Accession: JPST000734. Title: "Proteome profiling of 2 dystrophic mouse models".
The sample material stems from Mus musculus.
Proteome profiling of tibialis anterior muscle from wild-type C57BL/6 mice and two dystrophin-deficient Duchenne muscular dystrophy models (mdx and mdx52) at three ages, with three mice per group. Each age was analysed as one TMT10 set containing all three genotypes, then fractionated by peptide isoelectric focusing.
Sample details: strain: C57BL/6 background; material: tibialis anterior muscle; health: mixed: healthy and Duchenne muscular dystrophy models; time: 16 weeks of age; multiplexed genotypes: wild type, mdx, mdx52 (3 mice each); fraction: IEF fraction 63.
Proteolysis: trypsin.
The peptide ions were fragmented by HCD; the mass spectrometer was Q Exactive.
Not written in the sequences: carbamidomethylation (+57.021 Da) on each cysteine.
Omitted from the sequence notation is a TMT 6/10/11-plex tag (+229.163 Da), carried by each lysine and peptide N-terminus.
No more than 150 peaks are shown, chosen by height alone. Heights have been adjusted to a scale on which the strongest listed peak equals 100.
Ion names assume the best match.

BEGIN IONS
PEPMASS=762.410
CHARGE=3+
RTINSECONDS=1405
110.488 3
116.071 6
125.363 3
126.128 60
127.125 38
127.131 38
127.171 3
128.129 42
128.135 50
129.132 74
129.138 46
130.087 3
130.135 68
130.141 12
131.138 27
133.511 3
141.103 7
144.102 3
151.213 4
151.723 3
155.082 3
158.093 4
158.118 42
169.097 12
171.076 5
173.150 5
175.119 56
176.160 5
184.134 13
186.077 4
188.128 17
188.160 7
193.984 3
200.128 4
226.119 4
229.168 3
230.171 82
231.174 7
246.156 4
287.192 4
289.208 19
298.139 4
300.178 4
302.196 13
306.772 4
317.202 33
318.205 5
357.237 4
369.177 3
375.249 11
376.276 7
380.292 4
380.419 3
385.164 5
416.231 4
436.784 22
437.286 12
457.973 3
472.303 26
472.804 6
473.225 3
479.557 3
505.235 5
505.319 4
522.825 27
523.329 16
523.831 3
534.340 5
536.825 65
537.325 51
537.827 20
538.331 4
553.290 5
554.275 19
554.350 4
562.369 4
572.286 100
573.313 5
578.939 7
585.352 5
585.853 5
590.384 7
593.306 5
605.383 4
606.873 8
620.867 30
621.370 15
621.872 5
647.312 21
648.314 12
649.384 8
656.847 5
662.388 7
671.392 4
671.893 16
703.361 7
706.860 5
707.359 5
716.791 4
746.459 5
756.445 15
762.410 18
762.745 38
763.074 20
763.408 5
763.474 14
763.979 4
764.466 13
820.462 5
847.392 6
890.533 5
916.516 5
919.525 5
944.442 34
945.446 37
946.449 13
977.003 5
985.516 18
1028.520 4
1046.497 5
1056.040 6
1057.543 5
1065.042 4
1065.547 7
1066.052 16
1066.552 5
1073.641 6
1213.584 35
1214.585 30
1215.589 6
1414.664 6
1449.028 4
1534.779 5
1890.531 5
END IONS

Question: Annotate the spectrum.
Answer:
y1+ +R: 175.119
y4+ +QSD: 505.235
y6+ +AA: 647.312
y8+ +AE: 847.392
y9+ +P: 944.442
y12+ +PAT: 1213.584
b1+ +S: 317.202
b4++ +PTK: 436.784
b5++ +A: 472.303
b6++ +E: 536.825
b7++ +P: 585.352
b8++ +A: 620.867
b9++ +T: 671.392
y1-NH3+: 158.093
b9-H2O++: 662.388
a1+: 289.208
precursor+++: 762.410
int(AEP): 298.139
int(AEPA): 369.177
int(PTKAE): 756.445
cleaved tag: 230.171
reporter ion: 126.128
reporter ion: 127.125
reporter ion: 127.131
reporter ion: 128.129
reporter ion: 128.135
reporter ion: 129.132
reporter ion: 129.138
reporter ion: 130.135
reporter ion: 130.141
reporter ion: 131.138
cleaved tag 13C: 231.174
b1+ 13C: 318.205
b4++ 13C: 437.286
b5++ 13C: 472.804
b6++ 13C: 537.325
b6++ 13C2: 537.827
b6++ 13C3: 538.331
b7++ 13C: 585.853
b8++ 13C: 621.370
b8++ 13C2: 621.872
y6+ 13C: 648.314
precursor+++ 13C: 762.745
precursor+++ 13C2: 763.074
precursor+++ 13C3: 763.408
y9+ 13C: 945.446
y9+ 13C2: 946.449
y12+ 13C: 1214.585
y12+ 13C2: 1215.589

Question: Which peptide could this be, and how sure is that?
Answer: SPTKAEPATPAEAAQSDR (99%)